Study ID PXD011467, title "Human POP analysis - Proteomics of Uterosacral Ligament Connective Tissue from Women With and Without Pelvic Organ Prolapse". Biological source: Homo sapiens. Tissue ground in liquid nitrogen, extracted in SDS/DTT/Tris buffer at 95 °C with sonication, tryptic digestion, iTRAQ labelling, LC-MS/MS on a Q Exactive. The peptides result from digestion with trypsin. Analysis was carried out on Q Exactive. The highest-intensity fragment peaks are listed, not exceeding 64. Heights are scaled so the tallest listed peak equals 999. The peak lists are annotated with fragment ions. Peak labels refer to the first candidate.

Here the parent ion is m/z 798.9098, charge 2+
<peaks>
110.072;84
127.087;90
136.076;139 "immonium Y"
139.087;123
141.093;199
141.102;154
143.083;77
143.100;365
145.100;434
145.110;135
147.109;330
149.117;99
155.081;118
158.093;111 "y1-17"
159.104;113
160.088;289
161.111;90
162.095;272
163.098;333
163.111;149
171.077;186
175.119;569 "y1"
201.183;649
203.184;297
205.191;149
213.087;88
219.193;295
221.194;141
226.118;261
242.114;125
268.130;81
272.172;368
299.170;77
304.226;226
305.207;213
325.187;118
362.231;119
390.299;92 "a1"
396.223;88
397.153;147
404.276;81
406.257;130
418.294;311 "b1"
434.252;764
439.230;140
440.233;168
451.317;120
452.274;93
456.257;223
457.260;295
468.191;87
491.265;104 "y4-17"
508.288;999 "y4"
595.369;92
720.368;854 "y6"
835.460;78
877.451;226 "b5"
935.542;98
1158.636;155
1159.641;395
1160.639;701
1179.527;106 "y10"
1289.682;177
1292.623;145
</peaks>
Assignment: [iTRAQ8plex]-LSQEDPDYGIR
Confidence: good, 90%
Mods: an iTRAQ 8-plex tag on the N-terminus
Precursor mass error: -3.0 ppm
Explained intensity: 24%
Backbone bonds with an ion: 4 of 10
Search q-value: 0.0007
Protein match: Catalase (CAT, P04040)
Location: 253-263
Precursor neutral mass: 1595.805 Da
Order taken from the database: S2-D5, P6-D7, Y8-I10